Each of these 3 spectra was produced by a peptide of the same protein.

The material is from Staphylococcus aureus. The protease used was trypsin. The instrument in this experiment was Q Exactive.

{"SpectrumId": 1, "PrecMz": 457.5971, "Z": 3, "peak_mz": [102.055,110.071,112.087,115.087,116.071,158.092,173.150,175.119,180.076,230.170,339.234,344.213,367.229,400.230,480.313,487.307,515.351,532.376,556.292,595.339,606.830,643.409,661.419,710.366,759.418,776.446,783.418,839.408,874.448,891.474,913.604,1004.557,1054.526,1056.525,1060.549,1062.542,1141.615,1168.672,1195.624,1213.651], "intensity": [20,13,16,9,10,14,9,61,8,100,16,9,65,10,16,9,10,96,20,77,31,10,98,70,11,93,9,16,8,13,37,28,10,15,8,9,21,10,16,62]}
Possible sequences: {"[+229.1629]-HLDDEK[+229.1629]R": 0.99}
Assignments:
tag ion	230.170
y3+	661.419
y2+	532.376
y4+	776.446
b3+	595.339
b4+	710.366
b1+	367.229
y1+	175.119
y6+	1004.557
immonium E	102.055
b2+	480.313
b5+	839.408
a1+	339.234
immonium R-NH3	112.087
y1-NH3+	158.092
immonium H	110.071
y5+	891.474
y4-NH3+	759.418
y2-NH3+	515.351
y3-H2O+	643.409
internal-EK[+229.1629]	487.307
y5-NH3+	874.448

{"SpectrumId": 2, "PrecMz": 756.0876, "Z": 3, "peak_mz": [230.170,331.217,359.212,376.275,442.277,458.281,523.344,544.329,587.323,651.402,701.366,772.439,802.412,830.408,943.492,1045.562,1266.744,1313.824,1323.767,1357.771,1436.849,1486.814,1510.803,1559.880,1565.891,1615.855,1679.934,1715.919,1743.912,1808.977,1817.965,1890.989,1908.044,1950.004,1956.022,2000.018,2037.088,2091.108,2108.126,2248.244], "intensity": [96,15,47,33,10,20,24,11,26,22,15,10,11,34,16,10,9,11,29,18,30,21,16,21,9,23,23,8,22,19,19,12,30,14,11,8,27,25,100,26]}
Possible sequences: {"[+229.1629]-EVENELGK[+229.1629]EEQFK[+229.1629]": 0.99}
Assignments:
tag ion	230.170
b1+	359.212
b5+	830.408
y1+	376.275
y12+	1908.044
y8+	1436.849
y7+	1323.767
b3+	587.323
y2+	523.344
b10+	1615.855
y10+	1679.934
b11+	1743.912
y3+	651.402
b9+	1486.814
b2+	458.281
y11+	1808.977
b8+	1357.771
b6+	943.492
a1+	331.217
b4+	701.366
b12+	1890.989
a5+	802.412
internal-GK[+229.1629]E	544.329
y6+	1266.744
y9+	1565.891
a11+	1715.919

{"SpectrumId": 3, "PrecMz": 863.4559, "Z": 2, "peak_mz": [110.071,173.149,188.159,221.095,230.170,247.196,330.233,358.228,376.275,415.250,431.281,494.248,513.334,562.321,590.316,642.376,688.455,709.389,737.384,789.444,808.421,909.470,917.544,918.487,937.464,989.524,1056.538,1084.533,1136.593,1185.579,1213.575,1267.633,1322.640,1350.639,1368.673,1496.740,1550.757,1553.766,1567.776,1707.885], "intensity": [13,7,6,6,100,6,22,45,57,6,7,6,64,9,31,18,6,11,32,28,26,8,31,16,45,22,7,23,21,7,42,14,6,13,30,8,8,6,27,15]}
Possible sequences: {"[+229.1629]-QTMFAEFEHK[+229.1629]": 0.99}
Assignments:
tag ion	230.170
y2+	513.334
y1+	376.275
b6+	937.464
b1+	358.228
b8+	1213.575
b4+	737.384
b3+	590.316
y9+	1368.673
y4+	789.444
b5+	808.421
b7+	1084.533
y6+	989.524
a1+	330.233
y7+	1136.593
y3+	642.376
y5+	918.487
y8+	1267.633
immonium H	110.071
b9+	1350.639
a4+	709.389
a3+	562.321
a6+	909.470
a2+	431.281
a8+	1185.579
a7+	1056.538
a9+	1322.640

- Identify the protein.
  Oligopeptidase F (SAV1000, A0A0H3JQU5).

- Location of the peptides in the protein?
  EVENELGKEEQFK (37-49), HLDDEKR (437-443), QTMFAEFEHK (461-470).

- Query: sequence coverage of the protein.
  30/602 residues (5%).